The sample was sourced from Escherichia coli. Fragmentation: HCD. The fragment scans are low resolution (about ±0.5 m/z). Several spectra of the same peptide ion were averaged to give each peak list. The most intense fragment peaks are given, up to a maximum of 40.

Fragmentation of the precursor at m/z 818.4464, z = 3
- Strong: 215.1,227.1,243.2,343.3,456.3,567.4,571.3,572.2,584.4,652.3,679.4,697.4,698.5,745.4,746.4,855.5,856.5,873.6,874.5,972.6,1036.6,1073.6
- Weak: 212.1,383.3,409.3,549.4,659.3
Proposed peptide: QQTLLLPESAADITVQGDATLLR, very likely, 90%
Mods: none; Elemental formula: C106H181N29O37; Theoretical neutral mass: 2452.3173 Da; Cleavages seen: 6 of 22
What each peak is: 383.3 is y3-H2O+ | 567.4 is b5-NH3+ | 584.4 is b5+ | 679.4 is b6-H2O+ | 697.4 is b6+ | 698.5 is b6+ iso1 | 745.4 is y7+ | 746.4 is y7+ iso1 | 856.5 is y8-NH3+ | 873.6 is y8+ | 874.5 is y8+ iso1 | 972.6 is y9+ | 1073.6 is y10+